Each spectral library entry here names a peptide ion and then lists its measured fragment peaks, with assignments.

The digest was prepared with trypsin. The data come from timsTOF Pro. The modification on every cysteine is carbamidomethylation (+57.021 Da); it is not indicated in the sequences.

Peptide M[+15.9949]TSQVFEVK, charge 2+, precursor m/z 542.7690
216.10 = 63
315.16 = 61
335.15 = 52
357.21 = 69 [y_3-H2O]
376.19 = 45 [internal-VFE]
421.22 = 46
427.14 = 114
446.18 = 68 [b_4-H2O]
447.16 = 50 [b_4-NH3]
459.23 = 48
461.18 = 50
464.19 = 118 [b_4]
491.17 = 58
510.19 = 62
522.29 = 119 [y_4]
527.20 = 53
547.23 = 263
557.28 = 146
573.26 = 59
584.35 = 46
591.28 = 56
621.36 = 235 [y_5]
646.32 = 68 [b_6-CH4SO]
668.32 = 65
684.28 = 306
686.32 = 139
695.30 = 123
748.29 = 159
749.42 = 174 [y_6]
764.31 = 87
779.31 = 83
781.34 = 999
781.36 = 61
799.41 = 83
809.38 = 47
826.35 = 81
836.44 = 160 [y_7]
845.33 = 246
947.49 = 47
1068.48 = 45
How sure: confident

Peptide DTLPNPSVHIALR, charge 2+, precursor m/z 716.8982
312.15 = 21 [b_3-H2O]
355.22 = 27
359.24 = 15 [y_3]
421.22 = 13 [internal-PSVH]
428.22 = 14
435.27 = 13 [internal-HIAL]
437.77 = 22 [y_8-H2O^2]
446.87 = 15
448.10 = 18
469.30 = 17
472.32 = 13 [y_4]
495.27 = 28
541.26 = 16 [b_5]
549.27 = 15
580.27 = 16
592.35 = 14 [y_5-NH3]
604.31 = 16
608.86 = 39 [y_11^2]
609.38 = 159 [y_5]
632.31 = 17 [internal-PNPSVH]
695.34 = 19
699.83 = 14
708.46 = 37 [y_6]
795.48 = 90 [y_7]
813.37 = 23
816.44 = 25
867.50 = 63
892.53 = 604 [y_8]
952.48 = 13
989.54 = 17 [y_9-NH3]
1006.58 = 234 [y_9]
1007.61 = 16
1017.54 = 67
1086.60 = 55
1086.61 = 160 [y_10-NH3]
1087.63 = 15
1103.63 = 999 [y_10]
1415.76 = 47
1432.78 = 291 [prec]
1434.85 = 32
How sure: confident

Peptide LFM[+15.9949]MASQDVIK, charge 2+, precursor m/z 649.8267
241.06 = 205
246.13 = 362
314.10 = 346
314.16 = 222
331.13 = 306
343.16 = 222 [internal-QDV]
354.17 = 246
408.19 = 399 [b_3]
415.23 = 210
449.18 = 189
455.18 = 242
474.29 = 270 [y_4]
474.30 = 314
486.26 = 210
511.21 = 230
511.23 = 258
529.26 = 294
536.29 = 274
604.28 = 214
617.83 = 181 [prec-CH4SO^2]
618.32 = 201 [prec-CH4SO^2+i]
630.37 = 210
642.79 = 201
646.31 = 185
680.24 = 181
689.38 = 604 [y_6]
697.30 = 210 [b_6]
732.34 = 173
745.36 = 193
747.37 = 177
760.42 = 350 [y_7]
763.30 = 266
834.38 = 177
839.41 = 197
856.37 = 274
891.46 = 999 [y_8]
893.52 = 185
974.49 = 649 [y_9-CH4SO]
999.51 = 205
1122.56 = 201
How sure: confident